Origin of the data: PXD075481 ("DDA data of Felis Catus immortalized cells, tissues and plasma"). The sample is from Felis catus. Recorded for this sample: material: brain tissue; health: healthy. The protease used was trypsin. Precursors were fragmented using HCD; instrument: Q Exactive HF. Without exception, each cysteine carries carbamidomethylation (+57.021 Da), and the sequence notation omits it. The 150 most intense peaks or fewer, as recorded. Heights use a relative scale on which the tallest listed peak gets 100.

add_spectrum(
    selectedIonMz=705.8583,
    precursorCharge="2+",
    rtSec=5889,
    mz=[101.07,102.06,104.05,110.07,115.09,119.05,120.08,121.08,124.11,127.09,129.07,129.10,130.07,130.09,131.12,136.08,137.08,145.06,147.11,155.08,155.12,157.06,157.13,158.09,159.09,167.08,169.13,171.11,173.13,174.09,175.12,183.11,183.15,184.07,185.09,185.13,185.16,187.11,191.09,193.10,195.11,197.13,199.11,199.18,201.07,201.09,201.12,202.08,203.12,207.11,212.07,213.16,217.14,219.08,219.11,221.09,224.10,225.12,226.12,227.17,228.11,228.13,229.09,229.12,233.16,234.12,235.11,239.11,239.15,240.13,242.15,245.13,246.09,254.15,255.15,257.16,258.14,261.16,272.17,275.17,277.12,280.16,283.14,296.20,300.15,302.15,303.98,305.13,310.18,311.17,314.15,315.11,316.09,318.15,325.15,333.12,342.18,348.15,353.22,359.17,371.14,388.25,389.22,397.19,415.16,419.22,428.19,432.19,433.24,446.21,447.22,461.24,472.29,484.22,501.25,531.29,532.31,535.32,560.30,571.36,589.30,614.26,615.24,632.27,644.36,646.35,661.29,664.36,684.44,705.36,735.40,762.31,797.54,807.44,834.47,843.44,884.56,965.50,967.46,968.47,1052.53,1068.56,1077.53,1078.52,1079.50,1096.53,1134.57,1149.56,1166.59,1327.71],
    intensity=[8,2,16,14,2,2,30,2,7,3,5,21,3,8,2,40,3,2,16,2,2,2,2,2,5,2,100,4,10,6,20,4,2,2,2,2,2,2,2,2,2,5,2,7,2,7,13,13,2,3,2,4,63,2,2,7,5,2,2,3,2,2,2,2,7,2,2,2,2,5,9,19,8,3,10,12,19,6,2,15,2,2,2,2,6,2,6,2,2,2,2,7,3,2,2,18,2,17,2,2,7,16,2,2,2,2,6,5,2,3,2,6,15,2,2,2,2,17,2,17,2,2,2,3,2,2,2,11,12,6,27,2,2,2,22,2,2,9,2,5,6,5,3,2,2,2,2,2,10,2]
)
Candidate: LMNSMVAEFLQK, 99%
Mods: none
Molecular formula: C62H103N15O18S2
Theoretical neutral mass: 1409.7047 Da
Cleavages seen: 10 of 11
Observed mass: 1409.702 Da
Stretches of unproven order: L1-M2
Annotation: 217.14 = a2, 120.08 = Imm-F, 735.40 = y6, 834.47 = y7, 129.10 = y1-H2O, 245.13 = b2, 258.14 = y2-NH3, 333.12 = MNS internal, 535.32 = y4, 348.15 = AEF internal, 104.05 = Imm-M, 147.11 = y1, 388.25 = y3, 275.17 = y2, 257.16 = y2-H2O, 664.36 = y5, 1166.59 = y10, 965.50 = y8, 101.07 = Imm-Q, 130.09 = y1-NH3, 315.11 = MNS-H2O internal, 461.24 = AEFL internal, 300.15 = VAE internal, 1052.53 = y9, 428.19 = b4-H2O, 432.19 = NSMV internal, 446.21 = b4, 447.22 = VAEF internal, 389.22 = FLQ internal, 646.35 = y5-H2O, 121.08 = Imm-F M+1, 359.17 = b3, 1149.56 = y10-NH3, 102.06 = Imm-E, 318.15 = SMV internal